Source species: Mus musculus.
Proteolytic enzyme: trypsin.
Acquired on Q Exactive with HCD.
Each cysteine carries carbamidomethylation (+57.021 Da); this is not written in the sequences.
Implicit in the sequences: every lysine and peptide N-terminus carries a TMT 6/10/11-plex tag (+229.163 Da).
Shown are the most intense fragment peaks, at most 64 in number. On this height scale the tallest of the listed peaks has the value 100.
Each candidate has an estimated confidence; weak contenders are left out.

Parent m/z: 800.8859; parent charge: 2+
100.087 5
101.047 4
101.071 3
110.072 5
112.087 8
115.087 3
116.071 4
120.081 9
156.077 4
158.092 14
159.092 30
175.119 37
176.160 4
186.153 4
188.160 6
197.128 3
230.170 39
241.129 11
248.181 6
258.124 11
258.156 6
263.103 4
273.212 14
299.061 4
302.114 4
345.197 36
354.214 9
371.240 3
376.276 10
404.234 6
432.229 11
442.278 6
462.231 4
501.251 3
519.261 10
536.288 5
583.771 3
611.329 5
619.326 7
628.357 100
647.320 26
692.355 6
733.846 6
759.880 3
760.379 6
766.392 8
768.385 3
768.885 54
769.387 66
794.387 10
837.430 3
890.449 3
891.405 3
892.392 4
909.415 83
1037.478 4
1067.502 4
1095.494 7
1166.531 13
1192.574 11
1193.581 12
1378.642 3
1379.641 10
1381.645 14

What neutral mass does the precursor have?
Mass (neutral) 1599.757 Da, computed as (m/z − 1.00728) × 2.

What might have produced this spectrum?
N[+0.9840]SSQFDWALM[+15.9949]R (confidence 99%)

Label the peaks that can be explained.
175.119 -> y1+ | 692.355 -> y5+ | 345.197 -> b1+ | 432.229 -> b2+ | 519.261 -> b3+ | 647.320 -> b4+ | 794.387 -> b5+ | 909.415 -> b6+ | 1095.494 -> b7+ | 1166.531 -> b8+ | 158.092 -> y1-NH3+ | 258.156 -> y2-CH4SO+ | 371.240 -> y3-CH4SO+ | 442.278 -> y4-CH4SO+ | 628.357 -> y5-CH4SO+ | 890.449 -> y7-CH4SO+ | 1192.574 -> y10-CH4SO+ | 501.251 -> b3-H2O+ | 891.405 -> b6-H2O+ | 892.392 -> b6-NH3+ | 404.234 -> a2+ | 619.326 -> a4+ | 766.392 -> a5+ | 1067.502 -> a7+ | 768.885 -> p-CH4SO++ | 101.071 -> imm. Q | 112.087 -> imm. R-NH3 | 120.081 -> imm. F | 159.092 -> imm. W | 230.170 -> whole tag | 769.387 -> p-CH4SO++ isotope | 1193.581 -> y10-CH4SO+ isotope

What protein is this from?
Leucine-rich PPR motif-containing protein, mitochondrial (Lrpprc, Q6PB66), residues 78 to 88.

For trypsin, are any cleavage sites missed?
It has none.

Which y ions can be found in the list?
y1 and y5.

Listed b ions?
b1, b2, b3, b4, b5, b6, b7 and b8.